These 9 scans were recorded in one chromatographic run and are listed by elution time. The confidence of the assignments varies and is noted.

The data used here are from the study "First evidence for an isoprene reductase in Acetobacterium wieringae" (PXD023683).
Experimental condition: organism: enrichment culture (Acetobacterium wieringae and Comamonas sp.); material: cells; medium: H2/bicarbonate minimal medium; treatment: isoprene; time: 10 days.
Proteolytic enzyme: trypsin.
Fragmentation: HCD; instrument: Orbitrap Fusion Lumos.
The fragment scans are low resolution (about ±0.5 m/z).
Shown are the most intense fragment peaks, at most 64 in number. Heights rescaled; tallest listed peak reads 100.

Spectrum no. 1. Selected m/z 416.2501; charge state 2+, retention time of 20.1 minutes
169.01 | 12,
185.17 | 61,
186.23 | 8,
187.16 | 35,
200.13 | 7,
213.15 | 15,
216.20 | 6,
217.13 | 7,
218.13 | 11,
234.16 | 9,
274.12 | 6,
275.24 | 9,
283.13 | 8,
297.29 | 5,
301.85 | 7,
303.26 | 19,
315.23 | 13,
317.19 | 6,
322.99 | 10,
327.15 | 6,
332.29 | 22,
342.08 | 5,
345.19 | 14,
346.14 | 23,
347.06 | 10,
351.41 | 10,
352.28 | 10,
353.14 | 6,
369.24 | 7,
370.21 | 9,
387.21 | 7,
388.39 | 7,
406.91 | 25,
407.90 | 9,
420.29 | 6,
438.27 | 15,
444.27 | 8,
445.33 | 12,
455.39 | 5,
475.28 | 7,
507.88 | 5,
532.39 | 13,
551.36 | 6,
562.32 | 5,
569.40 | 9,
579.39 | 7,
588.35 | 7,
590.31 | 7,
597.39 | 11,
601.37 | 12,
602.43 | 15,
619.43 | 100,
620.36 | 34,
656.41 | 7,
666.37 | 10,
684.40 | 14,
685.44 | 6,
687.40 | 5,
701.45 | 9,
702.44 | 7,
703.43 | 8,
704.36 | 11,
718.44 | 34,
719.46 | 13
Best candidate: none found

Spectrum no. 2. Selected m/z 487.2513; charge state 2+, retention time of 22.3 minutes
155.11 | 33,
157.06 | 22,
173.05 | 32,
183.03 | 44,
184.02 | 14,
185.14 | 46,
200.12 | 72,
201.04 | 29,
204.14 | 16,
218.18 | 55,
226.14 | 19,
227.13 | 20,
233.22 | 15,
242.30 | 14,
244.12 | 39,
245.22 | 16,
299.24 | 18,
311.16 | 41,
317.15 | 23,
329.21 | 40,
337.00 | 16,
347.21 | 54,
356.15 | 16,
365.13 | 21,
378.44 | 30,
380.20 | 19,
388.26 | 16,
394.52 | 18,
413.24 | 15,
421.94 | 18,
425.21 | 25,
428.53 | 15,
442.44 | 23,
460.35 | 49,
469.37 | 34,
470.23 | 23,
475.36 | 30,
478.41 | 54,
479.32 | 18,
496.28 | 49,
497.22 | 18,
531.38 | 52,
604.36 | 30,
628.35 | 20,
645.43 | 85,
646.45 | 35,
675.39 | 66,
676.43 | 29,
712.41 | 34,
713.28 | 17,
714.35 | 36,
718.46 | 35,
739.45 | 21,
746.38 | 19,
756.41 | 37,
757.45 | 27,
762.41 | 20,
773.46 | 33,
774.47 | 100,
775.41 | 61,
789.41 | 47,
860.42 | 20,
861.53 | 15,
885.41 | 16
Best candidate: EAQNAIEAK
P(correct): 95%
Formula: C40H68N12O16; Error: +0.4 ppm; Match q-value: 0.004
Explained peaks:
ion	m/z
a2	173.05
y2	218.18
b3-H2O	311.16
b3	329.21
y3	347.21
b4-H2O	425.21
y4	460.35
precursor-H2O^2+	478.41
b5-H2O	496.28
y5	531.38
y6-NH3	628.35
y6	645.43
y6 isotope	646.45
b7-NH3	739.45
b7	756.41
y7	773.46

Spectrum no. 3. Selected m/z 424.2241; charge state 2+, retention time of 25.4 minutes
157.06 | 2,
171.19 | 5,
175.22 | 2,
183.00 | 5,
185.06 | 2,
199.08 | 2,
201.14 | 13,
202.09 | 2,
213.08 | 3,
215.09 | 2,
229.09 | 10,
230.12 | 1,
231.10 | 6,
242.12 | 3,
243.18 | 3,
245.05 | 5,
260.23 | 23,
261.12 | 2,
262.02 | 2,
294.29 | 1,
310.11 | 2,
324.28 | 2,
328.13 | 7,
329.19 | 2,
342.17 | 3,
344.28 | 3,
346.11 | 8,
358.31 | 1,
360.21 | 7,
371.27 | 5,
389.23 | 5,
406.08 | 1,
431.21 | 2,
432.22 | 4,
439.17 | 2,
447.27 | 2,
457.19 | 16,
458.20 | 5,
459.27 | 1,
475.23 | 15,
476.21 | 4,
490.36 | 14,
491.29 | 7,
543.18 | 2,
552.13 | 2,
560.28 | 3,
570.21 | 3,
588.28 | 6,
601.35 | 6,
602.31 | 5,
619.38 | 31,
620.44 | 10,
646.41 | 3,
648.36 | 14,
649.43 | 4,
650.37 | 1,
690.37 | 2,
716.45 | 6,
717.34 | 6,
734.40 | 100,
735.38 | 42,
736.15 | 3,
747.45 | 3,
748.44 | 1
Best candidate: IDETELK
P(correct): 85%
Formula: C36H62N8O15; Error: +0.2 ppm; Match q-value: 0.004
Explained peaks:
ion	m/z
a2	201.14
b2	229.09
y2-H2O	242.12
y2	260.23
y3-H2O	371.27
y3	389.23
y4	490.36
a5	560.28
b5-H2O	570.21
b5	588.28
y5-H2O	601.35
y5	619.38
y5 isotope	620.44
y6-H2O	716.45
y6-NH3	717.34
y6	734.40
y6 isotope	735.38

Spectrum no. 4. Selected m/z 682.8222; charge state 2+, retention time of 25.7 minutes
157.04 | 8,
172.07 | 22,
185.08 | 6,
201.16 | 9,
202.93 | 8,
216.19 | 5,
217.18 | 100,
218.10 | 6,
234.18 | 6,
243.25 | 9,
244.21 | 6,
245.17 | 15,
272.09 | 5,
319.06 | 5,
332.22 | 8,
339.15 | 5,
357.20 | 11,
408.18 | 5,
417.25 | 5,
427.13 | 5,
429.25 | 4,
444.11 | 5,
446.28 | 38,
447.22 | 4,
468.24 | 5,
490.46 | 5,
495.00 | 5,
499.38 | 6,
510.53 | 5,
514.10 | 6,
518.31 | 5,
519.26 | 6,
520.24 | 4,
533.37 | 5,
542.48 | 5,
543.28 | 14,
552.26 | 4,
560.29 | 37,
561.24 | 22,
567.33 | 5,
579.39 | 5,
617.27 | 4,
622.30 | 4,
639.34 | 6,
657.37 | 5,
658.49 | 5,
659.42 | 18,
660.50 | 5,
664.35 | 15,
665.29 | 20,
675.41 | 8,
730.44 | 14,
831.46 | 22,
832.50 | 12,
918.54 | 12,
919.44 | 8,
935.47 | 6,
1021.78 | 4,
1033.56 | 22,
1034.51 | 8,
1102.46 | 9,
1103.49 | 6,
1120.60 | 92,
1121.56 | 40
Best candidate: no peptide assigned

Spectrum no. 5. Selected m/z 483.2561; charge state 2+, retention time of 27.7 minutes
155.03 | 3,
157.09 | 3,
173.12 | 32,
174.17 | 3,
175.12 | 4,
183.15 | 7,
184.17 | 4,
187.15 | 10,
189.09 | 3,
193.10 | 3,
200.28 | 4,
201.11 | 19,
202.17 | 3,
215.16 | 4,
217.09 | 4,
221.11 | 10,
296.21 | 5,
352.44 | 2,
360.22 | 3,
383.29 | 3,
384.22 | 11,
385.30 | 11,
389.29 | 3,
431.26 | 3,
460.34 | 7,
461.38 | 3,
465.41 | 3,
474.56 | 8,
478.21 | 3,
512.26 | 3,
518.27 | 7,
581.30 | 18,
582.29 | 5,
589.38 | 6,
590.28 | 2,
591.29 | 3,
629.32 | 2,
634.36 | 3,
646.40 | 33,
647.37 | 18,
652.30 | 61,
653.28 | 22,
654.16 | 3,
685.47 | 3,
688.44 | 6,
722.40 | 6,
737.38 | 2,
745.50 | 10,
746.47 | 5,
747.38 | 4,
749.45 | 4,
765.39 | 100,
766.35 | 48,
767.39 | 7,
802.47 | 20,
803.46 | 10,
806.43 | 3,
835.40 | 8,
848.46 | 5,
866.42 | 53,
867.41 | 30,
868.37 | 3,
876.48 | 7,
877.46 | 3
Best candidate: YGVGEATIR
P(correct): 90%
Formula: C42H68N12O14; Error: -0.2 ppm; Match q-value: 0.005
Explained peaks:
ion	m/z
y1	175.12
a2	193.10
b2	221.11
y3	389.29
y4	460.34
y4 isotope	461.38
precursor-H2O^2+	474.56
y5	589.38
y5 isotope	590.28
y6-NH3	629.32
y6	646.40
y6 isotope	647.37
y7	745.50
y7 isotope	746.47
y8	802.47
y8 isotope	803.46

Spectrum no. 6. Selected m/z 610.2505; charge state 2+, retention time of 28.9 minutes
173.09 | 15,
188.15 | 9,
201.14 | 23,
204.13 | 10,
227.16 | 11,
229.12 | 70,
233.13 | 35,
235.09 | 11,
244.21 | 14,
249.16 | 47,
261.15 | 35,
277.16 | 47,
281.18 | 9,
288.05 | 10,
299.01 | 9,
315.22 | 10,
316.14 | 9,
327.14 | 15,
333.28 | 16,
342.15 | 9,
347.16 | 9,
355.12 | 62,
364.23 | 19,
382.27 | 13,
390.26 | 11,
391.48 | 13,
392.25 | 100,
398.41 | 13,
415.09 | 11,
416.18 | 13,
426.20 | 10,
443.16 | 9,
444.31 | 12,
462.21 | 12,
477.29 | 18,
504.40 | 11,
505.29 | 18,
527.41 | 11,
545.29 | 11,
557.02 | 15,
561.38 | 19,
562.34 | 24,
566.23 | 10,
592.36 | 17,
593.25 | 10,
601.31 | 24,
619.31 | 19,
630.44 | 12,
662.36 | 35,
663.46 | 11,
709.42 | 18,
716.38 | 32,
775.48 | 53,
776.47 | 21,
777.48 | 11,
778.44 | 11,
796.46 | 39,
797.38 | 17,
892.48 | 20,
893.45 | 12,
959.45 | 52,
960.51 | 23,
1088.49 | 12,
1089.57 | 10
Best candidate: MEYSFGDNEK
P(correct): 95%
Formula: C52H74N12O20S; Error: +0.1 ppm; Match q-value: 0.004
Explained peaks:
ion	m/z
a2	233.13
b2	261.15
y6^2+	355.12
y3	390.26
y4	505.29
y5	562.34
precursor-H2O^2+	601.31
y6	709.42
y7	796.46
y7 isotope	797.38
y8	959.45
y8 isotope	960.51
y9	1088.49
y9 isotope	1089.57

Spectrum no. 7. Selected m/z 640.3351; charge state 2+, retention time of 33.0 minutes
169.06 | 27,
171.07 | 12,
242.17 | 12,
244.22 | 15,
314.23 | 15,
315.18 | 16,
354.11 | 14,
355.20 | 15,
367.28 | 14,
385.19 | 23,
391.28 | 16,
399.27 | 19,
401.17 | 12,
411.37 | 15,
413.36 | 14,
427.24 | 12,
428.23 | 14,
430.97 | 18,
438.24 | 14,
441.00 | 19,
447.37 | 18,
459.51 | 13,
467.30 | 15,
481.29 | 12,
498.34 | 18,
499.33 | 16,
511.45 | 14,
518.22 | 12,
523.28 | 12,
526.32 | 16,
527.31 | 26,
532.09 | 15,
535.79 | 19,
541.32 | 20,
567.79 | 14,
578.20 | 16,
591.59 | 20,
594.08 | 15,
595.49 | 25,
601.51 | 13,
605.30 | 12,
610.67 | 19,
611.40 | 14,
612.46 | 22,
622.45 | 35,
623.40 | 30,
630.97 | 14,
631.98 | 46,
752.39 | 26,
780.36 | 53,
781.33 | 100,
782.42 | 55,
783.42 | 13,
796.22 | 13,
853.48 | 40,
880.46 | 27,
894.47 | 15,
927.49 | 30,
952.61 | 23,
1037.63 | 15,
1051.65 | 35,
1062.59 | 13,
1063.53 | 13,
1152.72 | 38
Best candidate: no reliable match

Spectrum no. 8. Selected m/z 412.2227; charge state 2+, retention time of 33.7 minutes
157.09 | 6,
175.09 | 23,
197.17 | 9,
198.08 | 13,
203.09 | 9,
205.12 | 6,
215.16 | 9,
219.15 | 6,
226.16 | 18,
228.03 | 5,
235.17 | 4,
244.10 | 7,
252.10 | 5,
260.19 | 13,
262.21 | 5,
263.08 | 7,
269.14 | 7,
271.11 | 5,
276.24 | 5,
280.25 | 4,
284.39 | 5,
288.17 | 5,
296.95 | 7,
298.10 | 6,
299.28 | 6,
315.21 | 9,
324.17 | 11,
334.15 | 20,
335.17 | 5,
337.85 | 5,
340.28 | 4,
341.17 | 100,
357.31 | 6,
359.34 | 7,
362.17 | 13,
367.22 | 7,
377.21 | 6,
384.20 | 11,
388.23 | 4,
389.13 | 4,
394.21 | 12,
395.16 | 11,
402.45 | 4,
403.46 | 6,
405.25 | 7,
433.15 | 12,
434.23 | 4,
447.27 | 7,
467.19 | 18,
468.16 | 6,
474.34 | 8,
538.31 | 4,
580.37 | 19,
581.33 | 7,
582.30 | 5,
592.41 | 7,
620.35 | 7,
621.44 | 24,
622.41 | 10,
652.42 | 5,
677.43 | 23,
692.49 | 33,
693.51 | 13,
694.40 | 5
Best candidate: MAFDVIK
P(correct): 95%
Formula: C38H62N8O10S; Error: -0.1 ppm; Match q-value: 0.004
Explained peaks:
ion	m/z
a2	175.09
b2	203.09
y2	260.19
y3-H2O	341.17
y3	359.34
b4-H2O	447.27
y4	474.34
y5	621.44
y5 isotope	622.41
b6	677.43
y6	692.49
y6 isotope	693.51

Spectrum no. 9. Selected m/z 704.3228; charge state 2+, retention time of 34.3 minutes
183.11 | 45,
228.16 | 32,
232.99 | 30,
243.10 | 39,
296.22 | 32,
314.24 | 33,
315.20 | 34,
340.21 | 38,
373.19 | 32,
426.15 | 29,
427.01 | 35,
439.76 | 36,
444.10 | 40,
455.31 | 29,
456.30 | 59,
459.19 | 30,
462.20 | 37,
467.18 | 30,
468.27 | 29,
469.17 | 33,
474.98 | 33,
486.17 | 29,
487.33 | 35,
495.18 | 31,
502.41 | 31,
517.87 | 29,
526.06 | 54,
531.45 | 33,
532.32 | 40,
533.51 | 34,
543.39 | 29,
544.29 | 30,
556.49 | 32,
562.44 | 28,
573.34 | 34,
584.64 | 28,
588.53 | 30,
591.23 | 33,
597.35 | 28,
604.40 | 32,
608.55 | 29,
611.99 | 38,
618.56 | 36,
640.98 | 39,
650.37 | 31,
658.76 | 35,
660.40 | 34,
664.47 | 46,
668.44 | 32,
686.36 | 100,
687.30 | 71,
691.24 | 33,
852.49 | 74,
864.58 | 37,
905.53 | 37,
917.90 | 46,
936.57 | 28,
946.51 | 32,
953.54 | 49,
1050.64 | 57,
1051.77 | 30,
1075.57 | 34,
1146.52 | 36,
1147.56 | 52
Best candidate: no reliable match